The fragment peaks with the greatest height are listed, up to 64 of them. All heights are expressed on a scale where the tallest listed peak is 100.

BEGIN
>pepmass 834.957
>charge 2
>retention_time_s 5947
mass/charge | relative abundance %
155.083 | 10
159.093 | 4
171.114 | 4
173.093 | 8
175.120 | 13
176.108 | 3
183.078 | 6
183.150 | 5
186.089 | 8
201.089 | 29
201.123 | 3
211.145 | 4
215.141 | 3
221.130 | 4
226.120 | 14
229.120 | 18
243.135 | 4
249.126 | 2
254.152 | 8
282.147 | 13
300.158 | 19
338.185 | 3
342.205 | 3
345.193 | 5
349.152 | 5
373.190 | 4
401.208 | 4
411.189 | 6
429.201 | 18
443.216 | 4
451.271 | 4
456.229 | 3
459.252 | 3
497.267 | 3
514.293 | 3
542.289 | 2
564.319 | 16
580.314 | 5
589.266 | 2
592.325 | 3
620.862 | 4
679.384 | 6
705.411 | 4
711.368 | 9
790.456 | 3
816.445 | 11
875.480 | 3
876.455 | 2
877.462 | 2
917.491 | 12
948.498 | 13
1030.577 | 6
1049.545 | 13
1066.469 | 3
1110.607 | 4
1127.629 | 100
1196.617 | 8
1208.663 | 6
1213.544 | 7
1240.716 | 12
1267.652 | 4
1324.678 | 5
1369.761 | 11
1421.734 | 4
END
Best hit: EAVELPLTHVELYR (prob. 99%)
Formula: C76H121N19O23 | Calculated mass: 1667.8883 Da | Explained intensity: 68% | Backbone bonds with an ion: 12 of 13 | Protein match: 26S proteasome regulatory subunit 6B (732870, Q1HQC6) | Protein positions: 176-189 | Species: Bombyx mori | Measured neutral mass: 1667.899 Da
Fragment matches: 171.114 [internal-AV], 173.093 [a2], 175.120 [y1], 183.078 [b2-H2O], 183.150 [internal-LP-CO], 201.089 [b2], 201.123 [internal-VE-CO], 211.145 [internal-LP], 215.141 [internal-LT], 229.120 [internal-VE], 243.135 [internal-EL], 282.147 [b3-H2O], 300.158 [b3], 338.185 [y2], 342.205 [internal-VEL], 401.208 [a4], 411.189 [b4-H2O], 429.201 [b4], 451.271 [y3], 459.252 [y7++], 514.293 [a5], 542.289 [b5], 564.319 [y9++], 580.314 [y4], 620.862 [y10++], 679.384 [y5], 816.445 [y6], 917.491 [y7], 1030.577 [y8], 1110.607 [y9-NH3], 1127.629 [y9], 1240.716 [y10], 1369.761 [y11]

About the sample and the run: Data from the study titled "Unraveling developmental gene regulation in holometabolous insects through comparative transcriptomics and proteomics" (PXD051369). This one is from Bombyx mori. Recorded for this sample: material: whole animal; time: egg, freshly laid (white); stage: egg. Proteins were cut into peptides with trypsin. Which instrument and fragmentation? Orbitrap Exploris 480 and HCD.